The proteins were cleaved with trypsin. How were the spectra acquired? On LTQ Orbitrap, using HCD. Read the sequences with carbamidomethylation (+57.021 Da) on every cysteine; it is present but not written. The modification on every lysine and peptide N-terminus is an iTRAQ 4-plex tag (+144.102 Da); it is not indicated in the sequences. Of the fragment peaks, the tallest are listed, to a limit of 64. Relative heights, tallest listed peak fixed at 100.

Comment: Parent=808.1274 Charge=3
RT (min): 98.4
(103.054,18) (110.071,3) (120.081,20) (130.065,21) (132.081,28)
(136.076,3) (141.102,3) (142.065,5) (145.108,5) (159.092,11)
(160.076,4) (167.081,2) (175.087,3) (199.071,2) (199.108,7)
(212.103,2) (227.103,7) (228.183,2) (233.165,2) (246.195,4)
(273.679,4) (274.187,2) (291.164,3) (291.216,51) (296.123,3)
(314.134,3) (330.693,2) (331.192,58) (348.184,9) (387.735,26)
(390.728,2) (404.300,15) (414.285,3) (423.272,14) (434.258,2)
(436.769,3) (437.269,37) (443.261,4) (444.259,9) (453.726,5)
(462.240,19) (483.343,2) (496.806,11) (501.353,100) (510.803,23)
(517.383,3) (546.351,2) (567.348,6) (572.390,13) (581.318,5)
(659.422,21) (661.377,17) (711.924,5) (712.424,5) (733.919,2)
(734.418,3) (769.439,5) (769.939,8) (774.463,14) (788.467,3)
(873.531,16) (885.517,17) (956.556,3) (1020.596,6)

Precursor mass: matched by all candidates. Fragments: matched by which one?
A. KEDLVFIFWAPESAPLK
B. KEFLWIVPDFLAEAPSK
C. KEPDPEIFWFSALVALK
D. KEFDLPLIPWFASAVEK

Option: A; peptide: KEDLVFIFWAPESAPLK.

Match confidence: firm, 99%
Peaks accounted for: 501.353 -> y3, 331.192 -> b3++, 291.216 -> y1, 437.269 -> b5++, 387.735 -> b4++, 510.803 -> b6++, 659.422 -> y5, 120.081 -> imm F, 885.517 -> y7, 661.377 -> b3, 873.531 -> b5, 404.300 -> y2, 774.463 -> b4, 572.390 -> y4, 159.092 -> imm W, 769.939 -> b10++ isotope, 227.103 -> internal PE, 199.108 -> internal PE-CO, 567.348 -> b7++, 1020.596 -> b6, 769.439 -> b10++, 145.108 -> cleaved tag, 443.261 -> y7++, 273.679 -> b2++, 734.418 -> b9++ isotope, 788.467 -> y6, 956.556 -> y8, 314.134 -> internal PES, 296.123 -> internal PES-H2O, 733.919 -> b9++, 546.351 -> b2, 434.258 -> y7-H2O++, 483.343 -> y3-H2O, 274.187 -> y1-NH3